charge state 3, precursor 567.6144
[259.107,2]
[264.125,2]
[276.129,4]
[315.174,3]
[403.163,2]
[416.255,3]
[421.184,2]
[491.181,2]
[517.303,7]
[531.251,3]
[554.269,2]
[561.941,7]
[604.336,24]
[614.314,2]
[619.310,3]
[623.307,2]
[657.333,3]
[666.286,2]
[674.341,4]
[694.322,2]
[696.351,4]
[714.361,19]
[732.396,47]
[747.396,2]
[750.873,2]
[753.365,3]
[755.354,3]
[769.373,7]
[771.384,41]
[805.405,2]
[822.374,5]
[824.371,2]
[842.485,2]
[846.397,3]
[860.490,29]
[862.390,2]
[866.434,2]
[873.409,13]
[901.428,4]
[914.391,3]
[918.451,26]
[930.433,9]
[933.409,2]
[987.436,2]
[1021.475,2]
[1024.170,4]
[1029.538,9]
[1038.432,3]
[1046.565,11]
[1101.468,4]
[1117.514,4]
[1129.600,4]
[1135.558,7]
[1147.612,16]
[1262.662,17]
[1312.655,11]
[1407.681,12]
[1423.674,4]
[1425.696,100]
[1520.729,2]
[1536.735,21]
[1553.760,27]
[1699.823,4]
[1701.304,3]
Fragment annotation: y3 +QRL = 416.255, y4 +T = 517.303, y5 +S = 604.336, y6 +Q = 732.396, y7 +K = 860.490, y8 +W = 1046.565, y9 +T = 1147.612, y10 +D = 1262.662, y11 +Y = 1425.696, y12 +Q = 1553.760, b2 +FQ = 276.129, y7-H2O = 842.485, y8-NH3 = 1029.538, y9-H2O = 1129.600, y10-NH3++ = 623.307, y11-H2O = 1407.681, y12-NH3 = 1536.735, b2-NH3 = 259.107, b3-H2O = 421.184, precursor-NH3+++ = 561.941, int WK = 315.174, int DTW = 403.163, int DTWK = 531.251
Best candidate: FQYDTWKQSTQRL, probability 0.99
PTMs: none
Molecular formula: C77H113N21O23
Theoretical neutral mass: 1699.8318 Da
Share of listed intensity explained: 61%
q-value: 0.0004
Organism: Homo sapiens
Another precursor seems to contribute: DTFGPRAQGW (2+), giving y6 = 714.361, y7 = 771.384, b8 = 873.409, y8 = 918.451, b9 = 930.433

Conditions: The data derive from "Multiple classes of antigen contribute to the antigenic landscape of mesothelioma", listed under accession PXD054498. The sample material stems from Homo sapiens. Sample conditions: material: pleural effusion cells; clinical group: epithelioid malignant pleural mesothelioma; extract: HLA class I peptides (W6/32 immunoprecipitation). Protease treatment was omitted before the peptides were measured. Measured on Bruker Daltonics timsTOF series.